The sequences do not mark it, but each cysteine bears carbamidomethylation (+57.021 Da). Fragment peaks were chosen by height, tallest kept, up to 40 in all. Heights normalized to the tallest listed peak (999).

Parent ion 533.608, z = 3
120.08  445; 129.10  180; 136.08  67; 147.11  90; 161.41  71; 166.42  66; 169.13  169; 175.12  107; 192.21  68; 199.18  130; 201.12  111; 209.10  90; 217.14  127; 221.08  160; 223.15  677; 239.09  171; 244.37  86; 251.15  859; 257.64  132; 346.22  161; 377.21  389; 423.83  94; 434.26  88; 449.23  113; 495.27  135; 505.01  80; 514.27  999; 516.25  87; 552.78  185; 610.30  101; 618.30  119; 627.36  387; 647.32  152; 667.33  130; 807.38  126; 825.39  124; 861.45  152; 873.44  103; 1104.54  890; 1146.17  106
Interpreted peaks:
120.08  imm. F
175.12  y1+
223.15  a2+
251.15  b2+
257.64  y4++
346.22  b3-H2O+
377.21  y3+
514.27  y4+
552.78  y10++
610.30  b5+
618.30  y11++
627.36  y5+
667.33  b6+
807.38  b8-H2O+
825.39  b8+
861.45  y7+
1104.54  y10+
Proposed peptide: HLLMN[Deamidated]GASFLHTTR [secure, 98%]
Calculated monoisotopic mass: 1597.8035 Da
Matched intensity: 70%
Cleavages seen: 11 of 13
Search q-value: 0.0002
Precursor neutral mass: 1597.802 Da
Stretches of unproven order: H1-L2

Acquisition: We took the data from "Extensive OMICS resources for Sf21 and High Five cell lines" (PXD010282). The study's record names Spodoptera frugiperda and Trichoplusia ni. Sample conditions: strain: High Five; material: cells; extract: tryptic peptides, high pH reversed-phase prefractionated; method: MaxQuant Andromeda peak list, HCD FTMS. Proteolytic enzyme: trypsin. Peaks come from MaxQuant's processed lists, in which most multiply charged fragments are given as 1+.